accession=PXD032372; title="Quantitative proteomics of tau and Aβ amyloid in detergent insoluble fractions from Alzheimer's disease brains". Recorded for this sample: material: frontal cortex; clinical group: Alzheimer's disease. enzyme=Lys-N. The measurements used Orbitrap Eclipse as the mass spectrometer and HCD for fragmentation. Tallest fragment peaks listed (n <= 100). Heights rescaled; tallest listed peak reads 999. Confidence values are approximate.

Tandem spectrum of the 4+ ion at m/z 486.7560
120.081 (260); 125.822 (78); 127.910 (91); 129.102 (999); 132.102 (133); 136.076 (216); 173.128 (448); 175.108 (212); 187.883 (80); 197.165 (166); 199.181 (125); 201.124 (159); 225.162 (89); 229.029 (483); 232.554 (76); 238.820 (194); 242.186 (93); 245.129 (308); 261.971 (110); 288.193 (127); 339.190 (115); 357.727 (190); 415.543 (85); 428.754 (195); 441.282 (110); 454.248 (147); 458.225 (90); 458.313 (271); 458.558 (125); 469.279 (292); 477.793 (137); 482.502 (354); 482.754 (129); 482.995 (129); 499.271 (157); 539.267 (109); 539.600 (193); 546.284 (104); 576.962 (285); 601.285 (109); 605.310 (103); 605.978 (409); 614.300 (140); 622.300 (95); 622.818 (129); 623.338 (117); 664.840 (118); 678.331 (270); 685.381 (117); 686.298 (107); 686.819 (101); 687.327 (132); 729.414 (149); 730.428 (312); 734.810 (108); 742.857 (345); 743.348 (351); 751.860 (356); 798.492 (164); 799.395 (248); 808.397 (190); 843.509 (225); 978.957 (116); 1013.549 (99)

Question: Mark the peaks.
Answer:
605.978,y15^3+
751.860,y12^2+
482.502,precursor-NH3^4+
743.348,y12-NH3^2+
742.857,y12-H2O^2+
576.962,y14^3+
678.331,y11-H2O^2+
799.395,y13-H2O^2+
238.820,y5^3+
539.600,y13^3+ iso1
357.727,y5^2+
808.397,y13^2+
499.271,y7-H2O^2+
614.300,y10-NH3^2+
132.102,y1
687.327,y11^2+
482.754,precursor-NH3^4+ iso1
622.818,y10^2+
458.558,y11^3+
339.190,y7^3+
539.267,y13^3+
415.543,y10^3+

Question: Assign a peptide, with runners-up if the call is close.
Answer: KSLIEEGGDWDRRNRL - very strong, 99%

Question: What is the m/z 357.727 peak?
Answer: m/z 357.727 = y5^2+; the last 5 residues (RRNRL), charge 2+.

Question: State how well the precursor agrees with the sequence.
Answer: The error is -1.2 ppm relative to the theoretical m/z of 486.7566.

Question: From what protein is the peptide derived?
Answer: 26S proteasome non-ATPase regulatory subunit 6 (PSMD6, Q15008), residues 165 to 180.